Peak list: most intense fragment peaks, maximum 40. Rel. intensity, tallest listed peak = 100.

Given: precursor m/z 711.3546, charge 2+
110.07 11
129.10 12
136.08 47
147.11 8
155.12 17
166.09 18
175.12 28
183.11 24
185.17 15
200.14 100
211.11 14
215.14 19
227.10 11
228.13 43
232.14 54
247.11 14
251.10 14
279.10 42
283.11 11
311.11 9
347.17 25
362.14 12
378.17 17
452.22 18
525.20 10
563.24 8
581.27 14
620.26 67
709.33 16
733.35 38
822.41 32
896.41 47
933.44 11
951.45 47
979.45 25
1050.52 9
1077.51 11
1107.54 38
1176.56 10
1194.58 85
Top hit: NLSGVELQEYNR
How sure: firm, 99%
Precursor mass error: -0.0 ppm; Bonds covered: 9 of 11; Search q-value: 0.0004; Protein match: Beta-ureidopropionase (SFRICE_005016, A0A2H1VLR3); Species: Spodoptera frugiperda; Observed mass: 1420.695 Da; Order not fixed by the main ion series: N1-L2, Y10-N11
What each peak is:
mz,ion
175.12,y(1)
452.22,y(3)
581.27,y(4)
709.33,y(5)
822.41,y(6)
951.45,y(7)
1050.52,y(8)
1107.54,y(9)
1194.58,y(10)
228.13,b(2)
933.44,y(7)-H2O
1176.56,y(10)-H2O
211.11,b(2)-NH3
200.14,a(2)
136.08,immonium Y

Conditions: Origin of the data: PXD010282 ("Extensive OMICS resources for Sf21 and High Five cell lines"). The study covers Spodoptera frugiperda and Trichoplusia ni. For digestion, trypsin was used. Note that fragments of known charge are reported as if singly charged.